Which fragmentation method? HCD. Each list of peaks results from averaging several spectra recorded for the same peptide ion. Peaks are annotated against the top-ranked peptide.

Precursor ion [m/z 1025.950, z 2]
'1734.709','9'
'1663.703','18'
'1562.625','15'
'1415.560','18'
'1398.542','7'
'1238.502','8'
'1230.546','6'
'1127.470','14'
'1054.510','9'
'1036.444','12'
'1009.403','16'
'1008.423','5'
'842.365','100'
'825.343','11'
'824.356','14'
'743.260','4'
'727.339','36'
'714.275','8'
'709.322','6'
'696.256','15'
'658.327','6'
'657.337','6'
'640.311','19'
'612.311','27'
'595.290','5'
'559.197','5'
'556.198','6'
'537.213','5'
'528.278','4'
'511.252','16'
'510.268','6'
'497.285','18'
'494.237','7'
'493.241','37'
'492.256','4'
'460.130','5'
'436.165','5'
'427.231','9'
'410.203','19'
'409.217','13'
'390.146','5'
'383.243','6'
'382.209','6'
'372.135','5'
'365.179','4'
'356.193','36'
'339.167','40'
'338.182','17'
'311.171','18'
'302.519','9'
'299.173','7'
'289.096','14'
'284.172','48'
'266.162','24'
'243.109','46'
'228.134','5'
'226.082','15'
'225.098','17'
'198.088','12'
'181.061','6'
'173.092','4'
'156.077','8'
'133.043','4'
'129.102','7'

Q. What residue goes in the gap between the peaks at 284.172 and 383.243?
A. Peak-to-peak difference 99.071; matches valine (V), residue mass 99.068.

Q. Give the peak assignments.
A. 842.365: y7 | 284.172: y2 | 243.109: b2 | 339.167: b3-NH3 | 727.339: y6 | 356.193: b3 | 612.311: y5 | 266.162: y2-H2O | 410.203: b4-NH3 | 497.285: y4 | 225.098: b2-H2O | 338.182: b3-H2O | 511.252: b5-NH3 | 226.082: b2-NH3 | 824.356: y7-H2O | 409.217: b4-H2O | 825.343: y7-NH3 | 427.231: b4 | 129.102: y1-H2O | 299.173: internal-NLA | 658.327: b6-NH3 | 383.243: y3 | 657.337: b6-H2O | 510.268: b5-H2O | 709.322: y6-H2O | 595.290: y5-NH3 | 460.130: internal-DDDN | 228.134: internal-NL | 528.278: b5 | 173.092: internal-AT

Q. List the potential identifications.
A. QNLATFC[Oxidation]QTWDDDNVHK 99%

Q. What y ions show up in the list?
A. y2, y3, y4, y5, y6 and y7.